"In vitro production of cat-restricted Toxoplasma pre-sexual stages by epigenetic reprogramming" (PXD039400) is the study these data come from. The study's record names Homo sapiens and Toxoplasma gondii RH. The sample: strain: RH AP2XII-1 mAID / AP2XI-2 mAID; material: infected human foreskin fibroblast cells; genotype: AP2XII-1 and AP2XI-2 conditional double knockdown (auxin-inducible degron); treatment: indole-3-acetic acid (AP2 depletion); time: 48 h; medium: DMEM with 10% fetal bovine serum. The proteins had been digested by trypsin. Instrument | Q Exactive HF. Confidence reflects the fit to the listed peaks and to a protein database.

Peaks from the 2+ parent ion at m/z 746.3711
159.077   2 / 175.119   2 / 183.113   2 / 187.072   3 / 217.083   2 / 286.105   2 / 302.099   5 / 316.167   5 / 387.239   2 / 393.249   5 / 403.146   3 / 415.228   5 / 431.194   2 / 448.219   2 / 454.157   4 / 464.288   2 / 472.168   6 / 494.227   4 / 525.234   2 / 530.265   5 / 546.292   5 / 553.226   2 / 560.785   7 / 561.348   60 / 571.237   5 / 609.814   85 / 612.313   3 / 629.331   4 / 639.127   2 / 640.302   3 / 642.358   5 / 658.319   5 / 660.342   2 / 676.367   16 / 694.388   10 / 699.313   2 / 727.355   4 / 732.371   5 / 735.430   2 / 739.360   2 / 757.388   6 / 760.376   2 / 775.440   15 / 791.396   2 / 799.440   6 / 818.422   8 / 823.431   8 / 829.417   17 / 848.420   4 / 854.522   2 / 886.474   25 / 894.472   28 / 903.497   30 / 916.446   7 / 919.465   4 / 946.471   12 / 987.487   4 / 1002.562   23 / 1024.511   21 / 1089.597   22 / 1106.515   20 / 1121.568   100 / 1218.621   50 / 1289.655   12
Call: DADTSVQVDPAFVK
Assignment confidence: 99%
Next best: nothing close
Mods: none
Explained intensity: 32%
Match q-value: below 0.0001
Protein match: Hsp70-Hsp90 organising protein (BN1205_055940, V4Z8C9)
Residues: 435-448
What each peak is: 393.249 is y3, 464.288 is y4, 561.348 is y5, 676.367 is y6, 775.440 is y7, 903.497 is y8, 1002.562 is y9, 1089.597 is y10, 187.072 is b2, 302.099 is b3, 403.146 is b4, 886.474 is y8-17, 472.168 is b5-18, 571.237 is b6-18, 159.077 is a2, 316.167 is int(PAF), 431.194 is int(DPAF)